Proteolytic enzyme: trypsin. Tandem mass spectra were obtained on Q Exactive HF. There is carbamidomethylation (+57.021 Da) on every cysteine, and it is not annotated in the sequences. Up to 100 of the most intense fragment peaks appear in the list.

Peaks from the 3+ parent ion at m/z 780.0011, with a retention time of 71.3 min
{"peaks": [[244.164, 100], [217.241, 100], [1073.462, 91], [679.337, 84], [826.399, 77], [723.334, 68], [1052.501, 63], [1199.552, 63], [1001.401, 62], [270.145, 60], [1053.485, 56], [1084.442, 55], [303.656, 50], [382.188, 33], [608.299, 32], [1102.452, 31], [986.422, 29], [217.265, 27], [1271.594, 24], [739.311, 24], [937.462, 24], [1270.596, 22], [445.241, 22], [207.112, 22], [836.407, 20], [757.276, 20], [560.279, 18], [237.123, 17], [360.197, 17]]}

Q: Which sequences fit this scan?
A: MLHAN(+0.98)GGGFDTYSCFAYSNPK
Reliability: 90%
Alternatives: none found

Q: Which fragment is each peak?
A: 244.16 (y2), 1073.46 (y9), 679.34 (y6), 826.40 (y7), 1001.40 (b10), 1084.44 (b11-H2O), 382.19 (b3), 608.30 (y5), 1102.45 (b11), 986.42 (y8), 739.31 (b8), 445.24 (y4)

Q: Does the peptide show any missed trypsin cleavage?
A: There are none.

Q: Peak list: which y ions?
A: y2, y4, y5, y6, y7, y8 and y9.